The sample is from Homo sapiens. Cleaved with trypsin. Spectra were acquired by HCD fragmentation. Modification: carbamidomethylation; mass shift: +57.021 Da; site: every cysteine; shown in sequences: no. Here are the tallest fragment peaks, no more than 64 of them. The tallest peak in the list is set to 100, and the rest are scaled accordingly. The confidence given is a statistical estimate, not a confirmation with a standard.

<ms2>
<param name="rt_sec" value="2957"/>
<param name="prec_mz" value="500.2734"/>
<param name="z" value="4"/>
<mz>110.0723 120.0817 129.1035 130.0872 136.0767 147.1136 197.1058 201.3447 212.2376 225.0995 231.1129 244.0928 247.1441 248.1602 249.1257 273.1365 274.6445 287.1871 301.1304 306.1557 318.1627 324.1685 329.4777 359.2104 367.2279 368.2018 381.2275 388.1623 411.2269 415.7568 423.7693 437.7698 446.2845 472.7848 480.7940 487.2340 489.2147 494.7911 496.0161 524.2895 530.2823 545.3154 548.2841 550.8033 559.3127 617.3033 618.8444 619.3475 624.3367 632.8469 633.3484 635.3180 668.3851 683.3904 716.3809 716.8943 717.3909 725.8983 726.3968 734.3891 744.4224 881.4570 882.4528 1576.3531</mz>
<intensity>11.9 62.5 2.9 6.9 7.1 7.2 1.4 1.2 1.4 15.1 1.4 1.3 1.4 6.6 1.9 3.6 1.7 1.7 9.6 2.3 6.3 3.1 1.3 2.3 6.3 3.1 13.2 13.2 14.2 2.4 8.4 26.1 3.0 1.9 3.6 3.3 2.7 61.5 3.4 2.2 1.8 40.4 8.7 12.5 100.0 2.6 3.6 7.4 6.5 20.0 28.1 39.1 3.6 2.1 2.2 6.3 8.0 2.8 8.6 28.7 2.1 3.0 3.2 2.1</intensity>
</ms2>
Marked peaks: y1 +K 147.11 | y2 +T 248.16 | y3 +Y 411.23 | y4 +H 548.28 | y4(2+) 274.64 | y5 +S 635.32 | y5(2+) 318.16 | y6 +V 734.39 | y7 +F 881.46 | b4(2+) 287.19 | b6(2+) +ST 381.23 | b7(2+) +L 437.77 | b8(2+) +N 494.79 | b9(2+) +E 559.31 | b10(2+) +F 632.85 | b12(2+) +VS 725.90 | y1-H2O 129.10 | y1-NH3 130.09 | y5-H2O 617.30 | y6-H2O 716.38 | b6-NH3 744.42 | b9-NH3(2+) 550.80 | b10-NH3(2+) 624.34 | b12-H2O(2+) 716.89 | b12-NH3(2+) 717.39 | precursor-NH3(4+) 496.02 | int. SH-CO 197.11 | int. SH 225.10 | int. NE 244.09 | int. FV 247.14 | int. HY-CO 273.14 | int. HY 301.13 | int. VSH-H2O 306.16 | int. VSH 324.17 | int. SHY 388.16 | int. VSHY 487.23 | int. SHYT 489.21 | imm(H) 110.07 | imm(F) 120.08 | imm(Y) 136.08 | b10(2+)+i 633.35 | y7+i 882.45
Putative peptide: RRIFSTLNEFVSHYTK
Posterior probability: 0.99
Elemental formula: C91H140N26O25 | Mass error: +8.1 ppm | Bond coverage: 11 of 15 | From protein: Tyrosine-protein kinase FRK (FRK, P42685) | Residues the ladder does not order: R1-F4, S5-T6